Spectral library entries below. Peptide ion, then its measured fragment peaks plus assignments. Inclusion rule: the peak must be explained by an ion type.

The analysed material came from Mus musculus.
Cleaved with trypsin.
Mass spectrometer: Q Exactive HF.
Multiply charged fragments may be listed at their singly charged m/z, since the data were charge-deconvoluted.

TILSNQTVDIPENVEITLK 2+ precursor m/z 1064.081
1042.578:100 = y9,
1270.692:40 = y11,
1470.805:27 = y13,
1369.759:19 = y12,
1155.663:17 = y10,
215.139:16 = b2,
187.144:13 = a2,
603.372:7 = y5,
569.257:7 = int. PENVE,
1799.928:6 = y16,
361.244:6 = y3,
972.501:5 = b9,
640.331:5 = b6-NH3,
1598.860:5 = y14,
328.223:5 = b3,
341.146:5 = int. PEN,
440.213:4 = int. PENV,
474.329:4 = y4,
243.109:4 = int. NQ,
657.359:4 = b6,
682.342:3 = int. PENVEI,
954.493:2 = b9-H2O,
702.437:2 = y6,
201.123:2 = int. LS,
443.224:2 = int. LSNQ,
1581.837:1 = y14-NH3,
816.480:1 = y7,
529.300:1 = b5,
397.244:1 = b4-H2O,
147.113:1 = y1,
740.398:1 = b7-H2O
Probability correct: 99%